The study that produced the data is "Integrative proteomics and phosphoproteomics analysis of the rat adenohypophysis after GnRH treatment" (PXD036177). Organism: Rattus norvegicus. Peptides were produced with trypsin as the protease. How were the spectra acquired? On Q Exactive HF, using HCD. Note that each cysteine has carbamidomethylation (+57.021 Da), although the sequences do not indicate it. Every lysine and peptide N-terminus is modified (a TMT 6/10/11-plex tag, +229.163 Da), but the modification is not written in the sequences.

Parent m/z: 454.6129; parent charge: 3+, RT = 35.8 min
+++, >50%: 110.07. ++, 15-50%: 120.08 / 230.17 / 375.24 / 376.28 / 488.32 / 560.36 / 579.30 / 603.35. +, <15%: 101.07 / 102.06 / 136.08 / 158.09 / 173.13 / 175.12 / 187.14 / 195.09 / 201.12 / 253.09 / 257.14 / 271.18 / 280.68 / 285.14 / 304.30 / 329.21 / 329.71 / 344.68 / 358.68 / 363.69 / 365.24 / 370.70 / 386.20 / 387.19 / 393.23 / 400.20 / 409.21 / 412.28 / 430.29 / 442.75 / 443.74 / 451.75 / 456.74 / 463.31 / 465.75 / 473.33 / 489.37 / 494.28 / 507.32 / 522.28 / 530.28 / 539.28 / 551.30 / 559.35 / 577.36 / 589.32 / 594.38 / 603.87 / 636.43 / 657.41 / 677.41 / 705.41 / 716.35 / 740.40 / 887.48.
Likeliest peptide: VTFQPPSK - 99%
PTMs: only the fixed ones; Elemental formula: C58[13C]8H106N12[15N]2O16; Error: +3.5 ppm; Share of listed intensity explained: 30%; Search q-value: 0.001; From protein: Shootin-1 (Shtn1, A0MZ67); Position in protein: 555-562; Measured neutral mass: 1360.817 Da; Order taken from the database: V1-T2
Assignments: y1 = 376.28, y2 = 463.31, y3 = 560.36, y3²⁺ = 280.68, y4 = 657.41, y4²⁺ = 329.21, b2 = 430.29, b3 = 577.36, b4 = 705.41, b2-H2O = 412.28, b3-H2O = 559.35, imm(Q) = 101.07, imm(F) = 120.08, intact tag = 230.17
Probably mixed in: YEGHTIFHDISLR, 4+, precursor 454.99. Ions: y1 = 175.12, y3 = 375.24, y4 = 488.32, b2 = 522.28, b3 = 579.30, y5 = 603.35, y7 = 887.48